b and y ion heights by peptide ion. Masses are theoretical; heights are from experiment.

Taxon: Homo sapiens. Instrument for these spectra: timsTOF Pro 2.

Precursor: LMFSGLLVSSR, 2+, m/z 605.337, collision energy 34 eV
349.183 ... 100% "y3"
561.336 ... 44% "y5"
731.441 ... 65% "y7"
818.473 ... 51% "y8"
965.541 ... 73% "y9"
1096.582 ... 50% "y10"

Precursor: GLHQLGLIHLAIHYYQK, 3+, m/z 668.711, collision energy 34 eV
308.172 ... 32% "b3"
438.235 ... 29% "y3"
485.285 ... 88% "b9^2+"
518.285 ... 50% "y8^2+"
541.827 ... 48% "b10^2+"
549.314 ... 44% "b5"
577.346 ... 63% "b11^2+"
586.814 ... 45% "y9^2+"
601.298 ... 13% "y4"
606.336 ... 50% "b6"
633.888 ... 62% "b12^2+"
643.356 ... 69% "y10^2+"
699.898 ... 42% "y11^2+"
702.417 ... 49% "b13^2+"
719.420 ... 60% "b7"
728.409 ... 28% "y12^2+"
738.357 ... 53% "y5"
783.949 ... 32% "b14^2+"
784.951 ... 40% "y13^2+"
832.504 ... 20% "b8"
848.980 ... 45% "y14^2+"
851.441 ... 36% "y6"
865.480 ... 100% "b15^2+"
917.510 ... 39% "y15^2+"
922.478 ... 58% "y7"
969.563 ... 14% "b9"
974.052 ... 60% "y16^2+"
1035.562 ... 88% "y8"
1153.684 ... 5% "b11"
1172.621 ... 23% "y9"
1266.768 ... 32% "b12"
1285.705 ... 25% "y10"

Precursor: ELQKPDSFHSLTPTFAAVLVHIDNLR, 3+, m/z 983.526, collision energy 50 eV
288.203 ... 9% "y2"
371.193 ... 55% "b3"
433.746 ... 73% "y7^2+"
490.288 ... 100% "y8^2+"
499.287 ... 54% "b4"
517.273 ... 60% "y4"
575.341 ... 56% "y10^2+"
610.859 ... 82% "y11^2+"
630.357 ... 47% "y5"
641.825 ... 33% "b11^2+"
684.393 ... 50% "y12^2+"
692.349 ... 53% "b12^2+"
711.367 ... 56% "b6"
734.917 ... 84% "y13^2+"
767.416 ... 53% "y6"
791.399 ... 53% "b14^2+"
798.399 ... 51% "b7"
833.967 ... 95% "y15^2+"
864.933 ... 87% "b15^2+"
866.484 ... 57% "y7"
890.509 ... 56% "y16^2+"
900.452 ... 50% "b16^2+"
934.025 ... 47% "y17^2+"
935.970 ... 42% "b17^2+"
945.468 ... 56% "b8"
979.568 ... 40% "y8"
985.505 ... 27% "b18^2+"
1002.555 ... 74% "y18^2+"
1042.047 ... 50% "b19^2+"
1076.089 ... 60% "y19^2+"
1078.637 ... 35% "y9"
1082.526 ... 30% "b9"
1149.674 ... 65% "y10"
1160.110 ... 99% "b21^2+"
1169.559 ... 34% "b10"
1220.711 ... 48% "y11"
1225.645 ... 52% "y22^2+"
1274.166 ... 42% "b23^2+"
1282.643 ... 51% "b11"
1367.779 ... 21% "y12"
1383.690 ... 62% "b12"

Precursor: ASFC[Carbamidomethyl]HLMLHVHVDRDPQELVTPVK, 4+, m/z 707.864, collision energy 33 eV
466.175 ... 83% "b4"
549.255 ... 19% "b9^2+"
603.234 ... 100% "b5"
656.434 ... 67% "y6"
667.318 ... 57% "b11^2+"
698.875 ... 64% "y12^2+"
716.318 ... 52% "b6"
748.409 ... 42% "y13^2+"
816.939 ... 97% "y14^2+"
866.473 ... 66% "y15^2+"
960.443 ... 41% "b8"
1010.588 ... 33% "y9"
1057.065 ... 44% "y18^2+"
1097.502 ... 9% "b9"
1143.549 ... 36% "b19^2+"
1196.570 ... 64% "b10"

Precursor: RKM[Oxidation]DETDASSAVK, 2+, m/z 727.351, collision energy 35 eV
547.266 ... 68% "b4"
562.320 ... 100% "y6"
778.394 ... 45% "y8"
892.383 ... 51% "b7"
907.437 ... 91% "y9"
963.420 ... 45% "b8"
1137.484 ... 36% "b10"
1208.521 ... 43% "b11"
1307.590 ... 54% "b12"

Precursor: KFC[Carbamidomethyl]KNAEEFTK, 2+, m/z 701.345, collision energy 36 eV
248.160 ... 97% "y2"
395.229 ... 100% "y3"
653.314 ... 49% "y5"
724.351 ... 45% "y6"
749.376 ... 50% "b6"
838.394 ... 66% "y7"
878.419 ... 61% "b7"
966.489 ... 96% "y8"
1007.461 ... 85% "b8"
1255.578 ... 42% "b10"
1273.588 ... 50% "y10"

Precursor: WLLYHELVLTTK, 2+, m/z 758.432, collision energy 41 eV
300.171 ... 50% "b2"
413.255 ... 8% "b3"
561.361 ... 98% "y5"
674.445 ... 62% "y6"
803.487 ... 89% "y7"
842.420 ... 100% "b6"
940.546 ... 61% "y8"
955.504 ... 73% "b7"
1054.572 ... 46% "b8"
1103.609 ... 31% "y9"
1167.656 ... 38% "b9"
1216.694 ... 38% "y10"

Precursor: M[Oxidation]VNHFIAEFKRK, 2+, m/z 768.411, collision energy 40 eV
431.309 ... 100% "y3"
645.281 ... 37% "b5"
778.457 ... 86% "y6"
829.403 ... 93% "b7"
891.541 ... 58% "y7"
1038.609 ... 92% "y8"
1175.668 ... 90% "y9"

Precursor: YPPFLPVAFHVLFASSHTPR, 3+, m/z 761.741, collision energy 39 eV
585.311 ... 78% "b10^2+"
597.310 ... 44% "y5"
618.329 ... 51% "b5"
634.845 ... 57% "b11^2+"
684.342 ... 60% "y6"
735.386 ... 47% "y13^2+"
755.379 ... 7% "y7"
784.920 ... 69% "y14^2+"
800.440 ... 33% "b14^2+"
833.447 ... 69% "y15^2+"
889.989 ... 43% "y16^2+"
902.448 ... 36% "y8"
956.001 ... 49% "b17^2+"
963.523 ... 52% "y17^2+"
1012.049 ... 100% "y18^2+"
1015.532 ... 43% "y9"
1114.600 ... 68% "y10"
1251.659 ... 39% "y11"
1398.728 ... 41% "y12"
1469.765 ... 17% "y13"

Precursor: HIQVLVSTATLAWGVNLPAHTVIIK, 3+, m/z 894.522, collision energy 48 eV
251.150 ... 39% "b2"
373.281 ... 54% "y3"
379.209 ... 26% "b3"
478.277 ... 54% "b4"
525.801 ... 41% "b10^2+"
573.397 ... 41% "y5"
582.343 ... 14% "b11^2+"
591.361 ... 72% "b5"
617.861 ... 43% "b12^2+"
690.430 ... 61% "b6"
710.456 ... 38% "y6"
724.425 ... 38% "y13^2+"
739.412 ... 34% "b14^2+"
759.943 ... 44% "y14^2+"
777.462 ... 69% "b7"
781.493 ... 27% "y7"
878.509 ... 42% "b8"
878.546 ... 100% "y8"
902.509 ... 18% "b17^2+"
902.528 ... 78% "y17^2+"
949.547 ... 33% "b9"
986.554 ... 48% "b19^2+"
991.630 ... 16% "y9"
996.568 ... 58% "y19^2+"
1050.594 ... 27% "b10"
1055.084 ... 37% "b20^2+"
1105.673 ... 42% "y10"
1155.142 ... 23% "b22^2+"
1163.678 ... 32% "b11"
1204.741 ... 32% "y11"
1211.684 ... 35% "b23^2+"
1216.207 ... 31% "y23^2+"
1234.715 ... 69% "b12"
1261.763 ... 32% "y12"
1272.749 ... 34% "y24^2+"
1447.842 ... 15% "y13"
1518.879 ... 49% "y14"

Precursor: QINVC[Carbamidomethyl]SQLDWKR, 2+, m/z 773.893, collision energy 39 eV
242.150 ... 47% "b2"
489.293 ... 96% "y3"
604.320 ... 92% "y4"
615.292 ... 98% "b5"
717.404 ... 52% "y5"
845.463 ... 74% "y6"
932.495 ... 31% "y7"
943.467 ... 52% "b8"
1058.494 ... 67% "b9"
1092.526 ... 57% "y8"
1191.594 ... 100% "y9"
1305.637 ... 59% "y10"
1418.721 ... 58% "y11"

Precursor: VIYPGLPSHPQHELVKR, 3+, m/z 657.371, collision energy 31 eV
213.160 ... 66% "b2"
376.223 ... 66% "b3"
644.409 ... 42% "y5"
664.365 ... 59% "y11^2+"
797.944 ... 80% "y14^2+"
879.476 ... 67% "y15^2+"
1006.579 ... 100% "y8"
1230.670 ... 63% "y10"

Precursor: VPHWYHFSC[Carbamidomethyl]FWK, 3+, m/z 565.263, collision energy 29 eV
333.192 ... 15% "y2"
334.187 ... 20% "b3"
410.698 ... 40% "b6^2+"
437.699 ... 18% "y6^2+"
480.261 ... 15% "y3"
506.229 ... 15% "y7^2+"
520.267 ... 16% "b4"
527.748 ... 38% "b8^2+"
587.761 ... 15% "y8^2+"
607.764 ... 16% "b9^2+"
640.291 ... 20% "y4"
680.800 ... 36% "y9^2+"
681.298 ... 31% "b10^2+"
683.330 ... 12% "b5"
727.323 ... 100% "y5"
749.330 ... 37% "y10^2+"
797.856 ... 37% "y11^2+"
820.389 ... 13% "b6"
874.392 ... 40% "y6"
967.457 ... 3% "b7"
1011.451 ... 17% "y7"
1174.514 ... 13% "y8"
1214.520 ... 9% "b9"
1360.593 ... 4% "y9"
1361.588 ... 16% "b10"

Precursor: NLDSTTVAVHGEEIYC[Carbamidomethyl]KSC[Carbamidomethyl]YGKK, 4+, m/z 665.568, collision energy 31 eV
515.744 ... 79% "y8^2+"
677.318 ... 100% "b13^2+"
802.394 ... 81% "b8"
811.371 ... 82% "y13^2+"
870.450 ... 72% "y7"
879.901 ... 75% "y14^2+"
929.435 ... 88% "y15^2+"
964.953 ... 67% "y16^2+"
1030.481 ... 29% "y8"
1065.011 ... 84% "y18^2+"
1095.543 ... 99% "b11"
1193.544 ... 55% "y9"